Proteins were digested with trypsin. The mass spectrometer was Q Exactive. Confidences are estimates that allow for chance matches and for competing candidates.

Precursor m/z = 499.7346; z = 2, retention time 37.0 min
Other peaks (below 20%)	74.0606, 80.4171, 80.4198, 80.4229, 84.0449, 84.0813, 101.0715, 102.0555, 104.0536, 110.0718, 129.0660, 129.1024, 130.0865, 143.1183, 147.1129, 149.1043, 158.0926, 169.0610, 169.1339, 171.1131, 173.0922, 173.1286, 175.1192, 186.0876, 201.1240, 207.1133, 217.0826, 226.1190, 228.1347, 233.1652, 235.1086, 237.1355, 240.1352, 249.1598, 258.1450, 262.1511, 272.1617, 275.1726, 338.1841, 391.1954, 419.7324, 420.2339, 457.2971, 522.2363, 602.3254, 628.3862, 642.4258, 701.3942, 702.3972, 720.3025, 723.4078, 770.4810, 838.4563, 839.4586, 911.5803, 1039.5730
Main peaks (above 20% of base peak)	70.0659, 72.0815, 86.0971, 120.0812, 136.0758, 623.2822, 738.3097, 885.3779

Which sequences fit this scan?
IFDTMESR, 99%

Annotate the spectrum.
| m/z | ion |
|---|---|
| 86.0971 | L/I immonium |
| 738.3097 | y6 |
| 623.2822 | y5 |
| 885.3779 | y7 |
| 120.0812 | F immonium |
| 233.1652 | a2 |
| 175.1192 | y1 |
| 262.1511 | y2 |
| 84.0449 | E-18 immonium |
| 74.0606 | T immonium |
| 158.0926 | y1-17 |
| 720.3025 | y6-18 |
| 391.1954 | y3 |
| 522.2363 | y4 |
| 104.0536 | M immonium |
| 102.0555 | E immonium |
| 217.0826 | internal DT |

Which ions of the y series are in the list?
y1, y2, y3, y4, y5, y6 and y7.

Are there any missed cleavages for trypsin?
The peptide contains none.